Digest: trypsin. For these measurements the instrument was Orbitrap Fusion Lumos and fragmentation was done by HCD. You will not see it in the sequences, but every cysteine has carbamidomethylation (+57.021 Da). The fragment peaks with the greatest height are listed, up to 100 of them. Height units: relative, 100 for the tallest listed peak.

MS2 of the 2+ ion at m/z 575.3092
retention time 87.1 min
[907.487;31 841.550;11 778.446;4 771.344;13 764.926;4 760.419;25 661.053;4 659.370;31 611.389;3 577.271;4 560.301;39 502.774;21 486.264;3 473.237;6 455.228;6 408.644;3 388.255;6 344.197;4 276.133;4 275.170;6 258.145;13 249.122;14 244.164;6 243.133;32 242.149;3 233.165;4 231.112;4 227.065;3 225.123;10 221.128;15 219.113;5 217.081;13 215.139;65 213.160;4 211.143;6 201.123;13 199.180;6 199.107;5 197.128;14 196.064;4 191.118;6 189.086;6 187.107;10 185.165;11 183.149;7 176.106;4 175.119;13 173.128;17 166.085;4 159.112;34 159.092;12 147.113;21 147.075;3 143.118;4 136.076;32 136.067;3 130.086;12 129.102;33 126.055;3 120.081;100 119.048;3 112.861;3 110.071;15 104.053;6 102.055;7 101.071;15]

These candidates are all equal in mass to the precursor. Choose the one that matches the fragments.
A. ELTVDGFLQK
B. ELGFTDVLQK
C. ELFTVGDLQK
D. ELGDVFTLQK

Answer: C
Per candidate, the matched b and y ions number 5 for A, 5 for B, 8 for C and 5 for D.

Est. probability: 99%
Fragment ions: y1 147.113, y2 275.170, y3 388.255, y5 560.301, y6 659.370, y7 760.419, y8 907.487, b2 243.133, y1-H2O 129.102, y1-NH3 130.086, y2-NH3 258.145, b2-H2O 225.123, b4-H2O 473.237, a1 102.055, a2 215.139, internal-TV-CO 173.128, internal-TV 201.123, internal-FT-CO 221.128, internal-FT-H2O 231.112, internal-LQ 242.149, internal-FT 249.122, Imm-Q 101.071, Imm-F 120.081